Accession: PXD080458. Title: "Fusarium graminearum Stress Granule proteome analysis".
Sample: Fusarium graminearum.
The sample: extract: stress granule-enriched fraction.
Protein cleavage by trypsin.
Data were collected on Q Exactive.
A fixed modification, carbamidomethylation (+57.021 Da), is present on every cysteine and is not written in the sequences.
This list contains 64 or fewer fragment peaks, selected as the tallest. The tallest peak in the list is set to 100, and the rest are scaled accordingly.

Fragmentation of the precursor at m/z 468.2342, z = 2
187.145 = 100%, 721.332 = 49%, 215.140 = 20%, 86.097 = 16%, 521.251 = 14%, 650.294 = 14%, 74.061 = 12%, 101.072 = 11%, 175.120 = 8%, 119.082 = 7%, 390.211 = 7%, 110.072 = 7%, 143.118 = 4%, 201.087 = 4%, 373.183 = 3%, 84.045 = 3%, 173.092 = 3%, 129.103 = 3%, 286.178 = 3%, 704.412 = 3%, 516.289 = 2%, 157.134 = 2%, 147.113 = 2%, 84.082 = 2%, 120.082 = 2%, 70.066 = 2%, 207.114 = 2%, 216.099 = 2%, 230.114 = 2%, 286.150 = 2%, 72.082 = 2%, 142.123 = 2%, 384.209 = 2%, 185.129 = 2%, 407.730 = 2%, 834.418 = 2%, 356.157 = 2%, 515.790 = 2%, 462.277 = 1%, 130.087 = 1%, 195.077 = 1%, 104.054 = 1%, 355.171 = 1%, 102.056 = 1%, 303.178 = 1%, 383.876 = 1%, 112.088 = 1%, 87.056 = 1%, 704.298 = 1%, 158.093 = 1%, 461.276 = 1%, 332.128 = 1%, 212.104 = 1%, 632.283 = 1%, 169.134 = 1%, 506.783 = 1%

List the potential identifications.
TLAEMSQR
Assignment confidence: 0.99

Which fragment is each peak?
74.06 -> a1; 84.05 -> immonium E-H2O; 86.10 -> immonium L/I; 101.07 -> immonium Q; 102.06 -> immonium E; 104.05 -> immonium M; 112.09 -> immonium R-NH3; 157.13 -> int LA-CO; 158.09 -> y1-NH3; 173.09 -> int AE-CO; 175.12 -> y1; 185.13 -> int LA; 187.15 -> a2; 201.09 -> int AE; 215.14 -> b2; 216.10 -> int SQ; 286.15 -> y2-NH3; 286.18 -> b3; 303.18 -> y2; 332.13 -> int AEM; 373.18 -> y3-NH3; 390.21 -> y3; 521.25 -> y4; 632.28 -> y5-H2O; 650.29 -> y5; 704.30 -> y6-NH3; 721.33 -> y6; 834.42 -> y7

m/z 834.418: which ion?
Assignment for m/z 834.418: y7, i.e. the last 7 residues (LAEMSQR), charge 1+.